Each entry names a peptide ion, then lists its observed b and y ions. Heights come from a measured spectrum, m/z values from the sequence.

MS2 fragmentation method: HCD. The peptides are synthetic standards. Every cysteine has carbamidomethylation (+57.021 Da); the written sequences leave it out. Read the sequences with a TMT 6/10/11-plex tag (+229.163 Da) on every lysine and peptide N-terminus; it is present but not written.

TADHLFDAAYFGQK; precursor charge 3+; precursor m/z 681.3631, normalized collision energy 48
327.67=529 = b4++
331.22=40 = b1
376.28=150 = y1
384.22=100 = b5++
402.26=50 = b2
457.75=20 = b6++
504.33=40 = y2
515.26=210 = b7++
517.28=999 = b3
550.78=20 = b8++
561.36=150 = y3
654.34=320 = b4
708.42=70 = y4
767.42=20 = b5
871.49=20 = y5
1029.52=10 = b7

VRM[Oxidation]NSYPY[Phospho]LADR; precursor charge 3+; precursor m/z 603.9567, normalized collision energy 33
175.12=709 = y1
243.17=60 = b2++
290.15=90 = y2
316.69=40 = b3++
329.24=30 = b1
361.18=20 = y3
373.71=90 = b4++
407.68=360 = y6++
417.23=240 = b5++
474.27=50 = y4
489.21=40 = y7++
498.76=599 = b6++
547.29=20 = b7++
668.80=70 = b8++
717.30=50 = y5
725.34=70 = b9++
760.86=50 = b10++
814.35=999 = y6
818.38=220 = b11++
833.45=20 = b5
977.41=140 = y7
996.51=40 = b6
1064.44=30 = y8
1178.49=20 = y9

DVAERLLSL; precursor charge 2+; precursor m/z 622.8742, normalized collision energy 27
132.10=70 = y1
219.13=569 = y2
332.22=120 = y3
345.20=709 = b1
400.73=589 = b5++
444.27=220 = b2
457.27=230 = b6++
513.81=939 = b7++
515.30=200 = b3
557.33=999 = b8++
601.40=420 = y5
644.35=509 = b4
730.45=80 = y6
801.48=140 = y7
900.55=380 = y8

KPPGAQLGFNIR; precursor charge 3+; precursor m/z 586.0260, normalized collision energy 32
175.12=440 = y1
288.20=50 = y2
294.22=979 = b1++
342.74=180 = b2++
391.27=20 = b3++
402.25=30 = y3
419.78=170 = b4++
455.30=270 = b5++
519.33=599 = b6++
536.80=160 = y10++
549.31=40 = y4
575.87=330 = b7++
585.32=999 = y11++
587.43=569 = b1
604.38=480 = b8++
606.34=350 = y5
677.92=310 = b9++
719.42=210 = y6
734.94=569 = b10++
791.48=150 = b11++
838.56=20 = b4
847.48=140 = y7
909.59=40 = b5
918.52=80 = y8
975.54=100 = y9
1037.65=20 = b6
1072.59=230 = y10
1169.64=819 = y11

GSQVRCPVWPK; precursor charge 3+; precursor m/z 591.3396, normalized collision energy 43
237.17=40 = y2++
287.19=70 = b1
374.22=100 = b2
376.28=380 = y1
379.23=250 = b5++
459.24=50 = b6++
473.33=999 = y2
502.28=400 = b3
507.77=50 = b7++
508.28=40 = y6++
557.31=90 = b8++
586.33=20 = y7++
601.35=160 = b4
650.35=40 = b9++
659.41=130 = y3
757.45=20 = b5
758.48=30 = y4
855.53=30 = y5
1014.54=10 = b7
1015.56=20 = y6
1113.60=30 = b8

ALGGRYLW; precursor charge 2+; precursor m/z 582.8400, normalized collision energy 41
205.10=344 = y1
301.21=603 = b1
318.18=155 = y2
342.72=999 = b5++
414.29=482 = b2
424.25=155 = b6++
471.31=362 = b3
480.80=103 = b7++
528.33=448 = b4
637.35=34 = y4
684.44=17 = b5
694.37=69 = y5
751.39=207 = y6
864.47=293 = y7

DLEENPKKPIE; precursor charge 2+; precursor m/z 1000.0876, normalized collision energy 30
345.20=220 = b1
358.20=50 = y3
458.28=80 = b2
585.39=170 = y6++
587.32=150 = b3
642.41=110 = y7++
642.86=60 = b7++
706.93=90 = y8++
715.46=140 = y4
716.37=170 = b4
771.45=30 = y9++
821.49=999 = b8++
827.99=330 = y10++
830.41=230 = b5
870.02=70 = b9++
926.56=450 = b10++
1072.71=30 = y5
1169.77=190 = y6
1283.81=90 = y7
1284.72=80 = b7
1412.85=70 = y8
1541.89=30 = y9
1654.98=30 = y10

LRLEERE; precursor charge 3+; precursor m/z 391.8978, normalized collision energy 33
148.06=118 = y1
250.18=470 = b2++
304.16=646 = y2
338.17=118 = y5++
343.25=411 = b1
371.24=470 = b4++
416.22=59 = y6++
433.20=999 = y3
435.77=588 = b5++
562.25=764 = y4
675.33=353 = y5

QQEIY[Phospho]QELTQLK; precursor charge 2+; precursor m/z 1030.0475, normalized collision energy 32
358.23=609 = b1
376.28=999 = y1
486.29=440 = b2
489.36=450 = y2
615.33=509 = b3
617.42=320 = y3
718.47=370 = y4
728.41=390 = b4
831.55=220 = y5
960.59=190 = y6
971.44=210 = b5
1088.65=140 = y7
1099.50=140 = b6
1228.54=230 = b7
1331.68=170 = y8
1341.63=200 = b8
1442.68=40 = b9
1444.77=140 = y9
1570.74=80 = b10
1573.81=50 = y10
1683.82=130 = b11
1701.87=50 = y11